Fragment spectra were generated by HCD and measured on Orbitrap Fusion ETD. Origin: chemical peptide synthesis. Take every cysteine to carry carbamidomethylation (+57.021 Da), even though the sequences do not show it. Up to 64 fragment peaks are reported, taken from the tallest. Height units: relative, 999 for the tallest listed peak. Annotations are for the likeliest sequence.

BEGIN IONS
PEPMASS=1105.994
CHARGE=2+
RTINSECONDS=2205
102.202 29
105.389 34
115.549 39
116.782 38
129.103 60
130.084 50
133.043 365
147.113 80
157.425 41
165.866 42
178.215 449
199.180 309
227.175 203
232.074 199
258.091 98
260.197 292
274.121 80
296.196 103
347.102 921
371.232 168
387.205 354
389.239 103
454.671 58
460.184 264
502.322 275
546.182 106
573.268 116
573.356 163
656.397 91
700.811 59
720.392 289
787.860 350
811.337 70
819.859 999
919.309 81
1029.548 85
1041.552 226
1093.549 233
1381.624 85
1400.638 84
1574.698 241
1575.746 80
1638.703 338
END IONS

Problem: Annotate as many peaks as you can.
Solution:
147.11,y1 +K
260.20,y2 +I
389.24,y3 +E
502.32,y4 +L
573.36,y5 +A
720.39,y6 +M[Oxidation]
1093.55,y9 +CNV
274.12,b2 +LC
460.18,b4 +AD
129.10,y1-H2O
130.08,y1-NH3
371.23,y3-H2O
656.40,y6-CH4SO
1029.55,y9-CH4SO
347.10,internal CAD
546.18,internal PCCQ
133.04,imm(C(cam))

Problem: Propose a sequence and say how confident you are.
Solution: LCADPCCQICNVM[Oxidation]ALEIK, firm, 99%

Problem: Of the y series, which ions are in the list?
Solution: y1, y2, y3, y4, y5, y6 and y9.

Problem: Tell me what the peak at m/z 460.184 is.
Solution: At m/z 460.184 the ion is b4, which denotes the first 4 residues (LCAD), charge 1+.